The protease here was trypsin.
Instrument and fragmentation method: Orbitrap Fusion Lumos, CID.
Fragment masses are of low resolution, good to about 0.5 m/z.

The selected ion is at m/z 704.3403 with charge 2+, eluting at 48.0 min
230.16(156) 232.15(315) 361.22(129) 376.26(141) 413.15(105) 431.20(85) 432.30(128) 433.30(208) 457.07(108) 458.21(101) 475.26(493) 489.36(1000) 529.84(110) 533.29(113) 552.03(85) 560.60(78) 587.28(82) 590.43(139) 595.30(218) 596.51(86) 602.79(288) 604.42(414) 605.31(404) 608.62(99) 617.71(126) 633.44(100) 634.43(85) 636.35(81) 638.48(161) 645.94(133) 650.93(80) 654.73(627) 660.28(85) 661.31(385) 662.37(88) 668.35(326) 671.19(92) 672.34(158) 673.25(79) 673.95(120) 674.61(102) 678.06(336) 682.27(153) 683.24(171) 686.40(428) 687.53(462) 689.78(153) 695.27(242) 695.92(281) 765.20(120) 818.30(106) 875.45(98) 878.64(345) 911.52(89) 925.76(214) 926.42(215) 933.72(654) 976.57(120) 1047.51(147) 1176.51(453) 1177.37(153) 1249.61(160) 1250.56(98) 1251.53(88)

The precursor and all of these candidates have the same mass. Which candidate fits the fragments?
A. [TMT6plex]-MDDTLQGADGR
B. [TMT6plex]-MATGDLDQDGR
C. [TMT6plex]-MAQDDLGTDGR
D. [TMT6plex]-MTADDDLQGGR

B, [TMT6plex]-MATGDLDQDGR. A count of matched b and y ions gives 7 for A, 12 for B, 7 for C and 8 for D.

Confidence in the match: firm, 99%
Peak labels:
mz,ion
933.72,b7
475.26,y4
1176.51,b9
232.15,y2
695.27,parent-H2O++
1177.37,b9 M+1
1047.51,y10
590.43,b4
361.22,b1
432.30,b2
976.57,y9
533.29,b3
818.30,y7 or b6
875.45,y8